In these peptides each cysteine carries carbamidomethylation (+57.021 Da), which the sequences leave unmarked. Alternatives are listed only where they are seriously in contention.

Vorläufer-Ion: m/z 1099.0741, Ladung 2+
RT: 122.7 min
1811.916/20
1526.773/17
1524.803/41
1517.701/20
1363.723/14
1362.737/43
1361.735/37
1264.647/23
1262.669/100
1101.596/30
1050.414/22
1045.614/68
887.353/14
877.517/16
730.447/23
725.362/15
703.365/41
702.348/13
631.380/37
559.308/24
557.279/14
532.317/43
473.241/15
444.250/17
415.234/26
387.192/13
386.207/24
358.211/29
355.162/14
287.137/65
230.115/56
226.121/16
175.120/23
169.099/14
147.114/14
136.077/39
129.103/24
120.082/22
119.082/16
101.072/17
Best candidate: TQGVSSLYVGCPAFVVGNTLK
Confidence: 0.99
Elemental formula: C98H157N25O30S; Monoisotopic mass: 2196.1249 Da; Precursor error: +4.0 ppm; Share of listed intensity explained: 65%; Cleavages seen: 13 of 20; Protein's organism: Candida albicans; Observed mass: 2196.134 Da; Stretches of unproven order: T1-Q2, S6-L7, G10-C11, P12-A13, G17-L20
Identified fragments: Q immonium 101.072 | F immonium 120.082 | y(1)-H2O 129.103 | Y immonium 136.077 | y(1) 147.114 | int PA 169.099 | b(2) 230.115 | b(3) 287.137 | a(4) 358.211 | b(4) 386.207 | b(5) 473.241 | y(5) 532.317 | y(6) 631.380 | y(7) 730.447 | y(8) 877.517 | y(10) 1045.614 | y(12) 1262.669 | y(13) 1361.735 | y(13) isotope 1362.737 | y(14) 1524.803

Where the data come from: This sample is of Candida albicans origin. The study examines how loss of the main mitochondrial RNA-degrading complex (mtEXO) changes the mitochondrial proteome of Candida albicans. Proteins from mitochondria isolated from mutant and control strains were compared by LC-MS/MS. The peptides result from digestion with trypsin. Peptides were fragmented with HCD and the spectra were recorded on LTQ Orbitrap Elite.